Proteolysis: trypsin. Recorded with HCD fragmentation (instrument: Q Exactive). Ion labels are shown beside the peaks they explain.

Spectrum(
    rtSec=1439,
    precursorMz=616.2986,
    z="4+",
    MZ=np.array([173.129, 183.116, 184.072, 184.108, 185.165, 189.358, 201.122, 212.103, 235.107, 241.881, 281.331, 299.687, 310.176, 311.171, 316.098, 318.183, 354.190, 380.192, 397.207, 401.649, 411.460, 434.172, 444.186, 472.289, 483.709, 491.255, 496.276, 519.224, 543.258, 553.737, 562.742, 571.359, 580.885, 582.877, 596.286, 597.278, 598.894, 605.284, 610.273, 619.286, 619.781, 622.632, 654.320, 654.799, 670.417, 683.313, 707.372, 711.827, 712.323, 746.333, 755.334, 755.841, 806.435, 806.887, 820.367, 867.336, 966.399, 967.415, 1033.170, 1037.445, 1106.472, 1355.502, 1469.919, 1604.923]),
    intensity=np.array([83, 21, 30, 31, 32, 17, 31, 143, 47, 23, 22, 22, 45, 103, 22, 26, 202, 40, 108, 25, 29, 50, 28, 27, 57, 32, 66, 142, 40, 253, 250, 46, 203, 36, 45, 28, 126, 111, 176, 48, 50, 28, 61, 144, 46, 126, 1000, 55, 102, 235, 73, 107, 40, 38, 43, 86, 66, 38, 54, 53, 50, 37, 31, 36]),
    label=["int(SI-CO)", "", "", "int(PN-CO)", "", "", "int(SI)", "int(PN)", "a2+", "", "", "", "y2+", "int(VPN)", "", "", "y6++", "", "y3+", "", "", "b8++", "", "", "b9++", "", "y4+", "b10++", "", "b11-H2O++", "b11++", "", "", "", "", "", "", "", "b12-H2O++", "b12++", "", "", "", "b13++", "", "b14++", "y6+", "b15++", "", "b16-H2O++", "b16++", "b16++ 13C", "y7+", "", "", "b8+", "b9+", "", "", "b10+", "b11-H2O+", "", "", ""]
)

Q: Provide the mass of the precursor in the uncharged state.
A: 2461.165 Da. Working: subtract the proton mass 1.00728 from the m/z, then multiply by 4.

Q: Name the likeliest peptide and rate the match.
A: DFDGHGTHVASIAGGSFVPNVSYK
Confidence in the match: firm, 99%